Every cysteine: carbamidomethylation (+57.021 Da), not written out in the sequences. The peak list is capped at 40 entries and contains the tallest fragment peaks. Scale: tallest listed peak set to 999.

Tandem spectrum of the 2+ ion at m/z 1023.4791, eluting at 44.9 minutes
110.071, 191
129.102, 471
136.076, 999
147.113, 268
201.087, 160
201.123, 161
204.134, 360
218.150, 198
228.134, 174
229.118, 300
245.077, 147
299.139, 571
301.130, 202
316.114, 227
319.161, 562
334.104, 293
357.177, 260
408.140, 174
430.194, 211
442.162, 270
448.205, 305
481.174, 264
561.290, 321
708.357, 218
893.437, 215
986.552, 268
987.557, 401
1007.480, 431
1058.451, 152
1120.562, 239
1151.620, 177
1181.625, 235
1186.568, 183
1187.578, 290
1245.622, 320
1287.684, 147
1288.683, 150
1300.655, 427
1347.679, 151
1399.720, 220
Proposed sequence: YYDEAGNLINGQFIEN[Deamidated]GK (0.99)
Modified residues: deamidation on N16
Share of listed intensity explained: 56%
Backbone bonds with an ion: 10 of 17
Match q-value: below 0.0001
Observed mass: 2044.944 Da
Peak assignments:
| m/z | ion |
|---|---|
| 129.10 | y(1)-H2O |
| 136.08 | immonium Y |
| 147.11 | y(1) |
| 201.09 | EA internal |
| 204.13 | y(2) |
| 228.13 | NL internal |
| 245.08 | DE internal |
| 299.14 | a(2) |
| 316.11 | DEA internal |
| 319.16 | y(3) |
| 408.14 | YDE internal |
| 430.19 | y(4)-H2O |
| 442.16 | b(3) |
| 448.21 | y(4) |
| 561.29 | y(5) |
| 708.36 | y(6) |
| 893.44 | y(8) |
| 1007.48 | y(9) |
| 1120.56 | y(10) |

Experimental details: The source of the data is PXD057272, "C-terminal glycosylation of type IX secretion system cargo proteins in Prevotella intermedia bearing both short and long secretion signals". Biological source: Prevotella intermedia ATCC 25611 = DSM 20706. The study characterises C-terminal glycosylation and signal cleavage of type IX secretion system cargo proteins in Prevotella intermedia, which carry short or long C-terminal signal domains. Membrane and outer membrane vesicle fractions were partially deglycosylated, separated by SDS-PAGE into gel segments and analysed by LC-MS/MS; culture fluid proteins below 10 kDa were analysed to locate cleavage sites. Recorded for this sample: strain: ATCC 25611; medium: brain-heart infusion and tryptic soy broth with hemin, vitamin K and cysteine; time: 24 h growth. Protease: trypsin. Note that the instrument was Orbitrap Fusion Lumos.